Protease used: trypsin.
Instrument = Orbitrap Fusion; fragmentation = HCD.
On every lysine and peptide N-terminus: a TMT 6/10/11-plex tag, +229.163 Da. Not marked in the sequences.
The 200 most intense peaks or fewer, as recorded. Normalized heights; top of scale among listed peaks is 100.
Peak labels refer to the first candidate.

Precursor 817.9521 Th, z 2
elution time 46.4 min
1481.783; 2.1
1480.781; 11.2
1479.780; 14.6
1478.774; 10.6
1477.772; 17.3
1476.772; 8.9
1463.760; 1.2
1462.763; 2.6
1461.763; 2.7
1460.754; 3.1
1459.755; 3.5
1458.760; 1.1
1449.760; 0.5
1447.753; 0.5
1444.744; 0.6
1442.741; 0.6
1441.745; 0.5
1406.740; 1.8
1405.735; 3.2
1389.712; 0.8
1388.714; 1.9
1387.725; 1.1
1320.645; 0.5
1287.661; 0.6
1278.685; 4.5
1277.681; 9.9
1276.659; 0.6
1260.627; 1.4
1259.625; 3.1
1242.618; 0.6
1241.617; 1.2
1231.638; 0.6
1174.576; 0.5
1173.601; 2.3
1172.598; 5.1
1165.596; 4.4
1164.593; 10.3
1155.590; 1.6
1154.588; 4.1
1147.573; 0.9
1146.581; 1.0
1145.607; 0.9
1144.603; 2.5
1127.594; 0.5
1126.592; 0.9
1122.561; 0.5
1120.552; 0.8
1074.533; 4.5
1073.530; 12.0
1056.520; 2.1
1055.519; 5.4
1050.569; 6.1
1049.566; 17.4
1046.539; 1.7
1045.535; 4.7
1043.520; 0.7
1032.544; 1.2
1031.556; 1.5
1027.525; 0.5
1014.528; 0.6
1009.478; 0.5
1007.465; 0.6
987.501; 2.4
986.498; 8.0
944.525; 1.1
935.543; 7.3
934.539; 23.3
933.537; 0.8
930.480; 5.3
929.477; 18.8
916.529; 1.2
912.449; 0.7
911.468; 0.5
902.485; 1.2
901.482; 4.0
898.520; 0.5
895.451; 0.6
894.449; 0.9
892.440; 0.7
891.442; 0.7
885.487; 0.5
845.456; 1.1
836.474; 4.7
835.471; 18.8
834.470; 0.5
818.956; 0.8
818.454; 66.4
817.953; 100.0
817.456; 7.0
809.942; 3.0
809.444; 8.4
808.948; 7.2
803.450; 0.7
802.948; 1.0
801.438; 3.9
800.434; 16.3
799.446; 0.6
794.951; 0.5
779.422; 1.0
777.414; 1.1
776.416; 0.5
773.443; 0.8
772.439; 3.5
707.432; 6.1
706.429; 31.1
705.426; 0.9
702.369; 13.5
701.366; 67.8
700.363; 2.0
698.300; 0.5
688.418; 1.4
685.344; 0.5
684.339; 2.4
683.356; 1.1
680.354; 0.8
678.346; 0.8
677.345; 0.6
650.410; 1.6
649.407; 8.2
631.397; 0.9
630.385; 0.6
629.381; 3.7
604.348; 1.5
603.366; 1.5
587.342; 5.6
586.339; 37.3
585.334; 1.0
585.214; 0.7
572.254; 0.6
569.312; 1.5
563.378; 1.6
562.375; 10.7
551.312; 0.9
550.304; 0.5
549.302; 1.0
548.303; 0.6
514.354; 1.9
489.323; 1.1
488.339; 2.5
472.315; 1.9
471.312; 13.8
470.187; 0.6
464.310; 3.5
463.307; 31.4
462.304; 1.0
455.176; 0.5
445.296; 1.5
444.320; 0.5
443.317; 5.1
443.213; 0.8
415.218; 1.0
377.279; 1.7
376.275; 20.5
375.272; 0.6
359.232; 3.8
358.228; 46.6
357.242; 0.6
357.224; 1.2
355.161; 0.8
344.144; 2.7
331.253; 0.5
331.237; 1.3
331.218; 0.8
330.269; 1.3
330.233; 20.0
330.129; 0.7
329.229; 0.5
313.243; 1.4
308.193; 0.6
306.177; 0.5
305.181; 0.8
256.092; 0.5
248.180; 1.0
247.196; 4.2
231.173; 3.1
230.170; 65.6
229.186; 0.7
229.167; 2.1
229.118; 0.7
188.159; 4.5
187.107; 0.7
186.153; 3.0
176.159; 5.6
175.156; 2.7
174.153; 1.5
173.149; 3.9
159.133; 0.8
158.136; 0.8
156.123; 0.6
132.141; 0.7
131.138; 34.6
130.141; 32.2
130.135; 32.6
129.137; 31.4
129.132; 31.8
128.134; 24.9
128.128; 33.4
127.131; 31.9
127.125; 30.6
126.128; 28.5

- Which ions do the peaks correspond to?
  y1 +K = 376.275, y2 +S = 463.307, y3 +V = 562.375, y4 +S = 649.407, y5 +G = 706.429, y6 +E = 835.471, y7 +V = 934.539, y8 +D = 1049.566, y9 +D = 1164.593, y10 +L = 1277.681, b1 +Q = 358.228, b2 +L = 471.312, b3 +D = 586.339, b4 +D = 701.366, b5 +V = 800.434, b6 +E = 929.477, b7 +G = 986.498, b8 +S = 1073.530, b9 +V = 1172.598, b10 +S = 1259.625, y2-H2O = 445.296, y4-H2O = 631.397, y5-H2O = 688.418, y7-H2O = 916.529, y8-H2O = 1031.556, y8-NH3 = 1032.544, y9-H2O = 1146.581, b3-NH3 = 569.312, b4-H2O = 683.356, b4-NH3 = 684.339, b6-H2O = 911.468, b6-NH3 = 912.449, b8-H2O = 1055.519, b9-H2O = 1154.588, b10-H2O = 1241.617, a1 = 330.233, a2 = 443.317, a5 = 772.439, a6 = 901.482, a8 = 1045.535, a9 = 1144.603, a10 = 1231.638, prec-H2O++ = 808.948, prec-NH3++ = 809.444, prec++ = 817.953, internal SV = 187.107, internal LD = 229.118, internal DDV = 330.129, internal LDD = 344.144, internal LDDV = 443.213, tag ion = 230.170, reporter = 126.128, reporter = 127.125, reporter = 127.131, reporter = 128.128, reporter = 128.134, reporter = 129.132, reporter = 129.137, reporter = 130.135, reporter = 130.141, reporter = 131.138, reporter 13C = 132.141, tag ion 13C = 231.173, a1 13C = 331.237, b1 13C = 359.232, y1 13C = 377.279, a2 13C = 444.320, y2 13C = 464.310, b2 13C = 472.315, y3 13C = 563.378, b3 13C = 587.342, y4 13C = 650.410, b4-NH3 13C = 685.344, b4 13C = 702.369, y5 13C = 707.432, a5 13C = 773.443, b5 13C = 801.438, prec-NH3++ 13C = 809.942, prec++ 13C = 818.454, prec++ 13C2 = 818.956, y6 13C = 836.474, a6 13C = 902.485, b6 13C = 930.480, y7 13C = 935.543, b7 13C = 987.501, a8 13C = 1046.539, y8 13C = 1050.569, b8-H2O 13C = 1056.520, b8 13C = 1074.533, a9 13C = 1145.607, b9-H2O 13C = 1155.590, y9 13C = 1165.596, b9 13C = 1173.601, b10-H2O 13C = 1242.618, b10 13C = 1260.627, y10 13C = 1278.685

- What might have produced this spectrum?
  QLDDVEGSVSK, 99%

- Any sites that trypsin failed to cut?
  Missed cleavages: none.

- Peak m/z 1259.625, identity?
  m/z 1259.625 is assigned as b10, that is, the first 10 residues (QLDDVEGSVS), charge 1+.